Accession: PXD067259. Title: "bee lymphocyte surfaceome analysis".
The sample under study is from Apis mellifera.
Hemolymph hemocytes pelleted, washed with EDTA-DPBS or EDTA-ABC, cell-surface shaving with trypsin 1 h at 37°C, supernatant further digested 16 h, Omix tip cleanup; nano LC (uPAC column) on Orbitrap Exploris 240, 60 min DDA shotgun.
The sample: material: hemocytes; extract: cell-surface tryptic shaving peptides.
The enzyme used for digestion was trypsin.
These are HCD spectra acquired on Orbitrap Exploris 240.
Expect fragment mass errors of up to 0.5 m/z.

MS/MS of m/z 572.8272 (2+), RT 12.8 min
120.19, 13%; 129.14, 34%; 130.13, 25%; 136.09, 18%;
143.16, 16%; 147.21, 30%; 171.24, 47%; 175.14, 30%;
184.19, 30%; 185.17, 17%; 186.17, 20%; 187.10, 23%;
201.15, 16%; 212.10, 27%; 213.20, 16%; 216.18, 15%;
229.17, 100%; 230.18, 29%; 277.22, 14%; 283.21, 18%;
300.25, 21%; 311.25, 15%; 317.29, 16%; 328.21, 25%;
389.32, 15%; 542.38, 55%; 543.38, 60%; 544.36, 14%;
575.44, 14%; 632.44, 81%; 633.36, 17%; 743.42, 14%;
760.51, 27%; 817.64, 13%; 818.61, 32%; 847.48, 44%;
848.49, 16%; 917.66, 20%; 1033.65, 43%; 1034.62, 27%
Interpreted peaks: 147.21 = y1; 317.29 = y3; 542.38 = y5; 817.64 = y7; 229.17 = b2; 328.21 = b3; 129.14 = y1-H2O; 212.10 = b2-NH3; 311.25 = b3-NH3; 201.15 = a2; 300.25 = a3 or y3-NH3; 120.19 = Imm-F
Call: NNVFKPQGIK (high)
Error: -0.2 ppm | Species: Apis mellifera | Measured neutral mass: 1143.640 Da | Stretches of unproven order: F4-K5, P6-Q7, G8-I9